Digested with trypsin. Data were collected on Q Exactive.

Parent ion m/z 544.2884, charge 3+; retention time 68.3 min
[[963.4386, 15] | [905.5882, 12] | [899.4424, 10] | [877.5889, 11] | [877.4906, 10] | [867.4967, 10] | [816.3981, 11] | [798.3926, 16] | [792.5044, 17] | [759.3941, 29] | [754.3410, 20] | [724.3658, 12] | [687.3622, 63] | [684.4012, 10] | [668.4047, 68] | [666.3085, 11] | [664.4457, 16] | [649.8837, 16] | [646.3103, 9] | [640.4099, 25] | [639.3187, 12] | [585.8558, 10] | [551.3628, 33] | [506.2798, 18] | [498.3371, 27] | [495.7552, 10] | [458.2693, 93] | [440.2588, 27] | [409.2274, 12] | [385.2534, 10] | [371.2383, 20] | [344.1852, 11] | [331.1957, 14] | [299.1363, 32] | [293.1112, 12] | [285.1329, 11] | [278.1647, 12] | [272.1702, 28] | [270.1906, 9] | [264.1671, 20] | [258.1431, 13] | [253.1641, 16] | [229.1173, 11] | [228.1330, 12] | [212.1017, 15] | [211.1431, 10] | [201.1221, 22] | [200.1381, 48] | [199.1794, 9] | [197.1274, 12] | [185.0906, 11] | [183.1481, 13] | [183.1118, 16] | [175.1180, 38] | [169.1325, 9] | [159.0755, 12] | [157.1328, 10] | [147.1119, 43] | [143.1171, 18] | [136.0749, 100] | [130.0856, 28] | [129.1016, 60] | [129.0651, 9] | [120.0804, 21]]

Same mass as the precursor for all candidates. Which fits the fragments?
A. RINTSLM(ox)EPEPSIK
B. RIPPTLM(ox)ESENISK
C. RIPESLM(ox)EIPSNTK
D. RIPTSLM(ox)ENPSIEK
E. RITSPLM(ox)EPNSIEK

Best fit: E

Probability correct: 99%
Peaks accounted for: y1-H2O (129.1016), y1-NH3 (130.0856), y1 (147.1119), b2-NH3 (253.1641), y2-H2O (258.1431), b2 (270.1906), b5^2+ (278.1647), y6^2+ (344.1852), b3 (371.2383), b4-H2O (440.2588), b4 (458.2693), a6 (640.4099), b6 (668.4047), y6 (687.3622), y7-H2O (798.3926), y7 (816.3981), y8-CH4SO (899.4424), y8 (963.4386)
Likely also present: LRPIAIQLHQQPSK, 3+, precursor 543.66. Ions: y3 (331.1957), b5 (551.3628), b6 (664.4457), y6 (724.3658), b7 (792.5044), b8 (905.5882)